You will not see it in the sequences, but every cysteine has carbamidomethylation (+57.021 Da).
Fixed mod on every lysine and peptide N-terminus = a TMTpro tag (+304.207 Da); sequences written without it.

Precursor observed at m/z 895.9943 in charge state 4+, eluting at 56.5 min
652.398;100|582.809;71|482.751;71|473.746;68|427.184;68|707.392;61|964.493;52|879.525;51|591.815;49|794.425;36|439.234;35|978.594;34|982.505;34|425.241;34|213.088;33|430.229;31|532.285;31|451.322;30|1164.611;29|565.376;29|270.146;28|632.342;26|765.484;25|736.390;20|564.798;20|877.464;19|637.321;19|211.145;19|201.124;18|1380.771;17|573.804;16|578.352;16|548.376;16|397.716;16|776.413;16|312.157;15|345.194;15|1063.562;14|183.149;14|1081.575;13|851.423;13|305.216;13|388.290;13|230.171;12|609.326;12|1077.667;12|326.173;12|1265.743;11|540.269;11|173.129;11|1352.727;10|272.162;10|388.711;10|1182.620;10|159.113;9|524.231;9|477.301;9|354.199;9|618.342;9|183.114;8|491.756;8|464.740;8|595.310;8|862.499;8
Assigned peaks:
* 451.322 = y1+ +K
* 652.398 = y3+ +SN
* 765.484 = y4+ +I
* 879.525 = y5+ +N
* 978.594 = y6+ +V
* 1077.667 = y7+ +V
* 1265.743 = y9+ +ST
* 1380.771 = y10+ +D
* 477.301 = b2+ +AT
* 578.352 = b3+ +T
* 707.392 = b4+ +E
* 794.425 = b5+ +S
* 982.505 = b7+ +TS
* 1081.575 = b8+ +V
* 1182.620 = b9+ +T
* 1352.727 = b11+ +VA
* 862.499 = y5-NH3+
* 776.413 = b5-H2O+
* 877.464 = b6-H2O+
* 964.493 = b7-H2O+
* 1063.562 = b8-H2O+
* 1164.611 = b9-H2O+
* 272.162 = TVA internal
* 312.157 = PDV internal
* 326.173 = IPD internal
* 425.241 = IPDV internal
* 427.184 = PDVD internal
* 637.321 = PDVDPL internal
* 305.216 = cleaved tag
Top hit: ATTESTSVTVAIPDVDPLVDSTVVNISNK [0.99]
PTMs: only the fixed ones
Calculated monoisotopic mass: 3579.9380 Da
Mass error: +2.8 ppm
Share of listed intensity explained: 50%
Protein's organism: Mus musculus
Residues the ladder does not order: A1-T2, T6-S7, V10-A11, I12-V19, S21-T22, S27-N28

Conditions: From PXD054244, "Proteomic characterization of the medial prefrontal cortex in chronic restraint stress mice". Organism(s): Mus musculus. Chronic restraint stress was used to model depression in mice, and proteins of the medial prefrontal cortex were compared between stressed and control mice by TMT-labelled quantitative proteomics. Differential proteins were analysed for functional enrichment, pointing to synaptic function, autophagy and Wnt2b/beta-catenin signalling. Sample conditions: material: medial prefrontal cortex. The proteins were cleaved with trypsin. The instrument used was Orbitrap Fusion Lumos.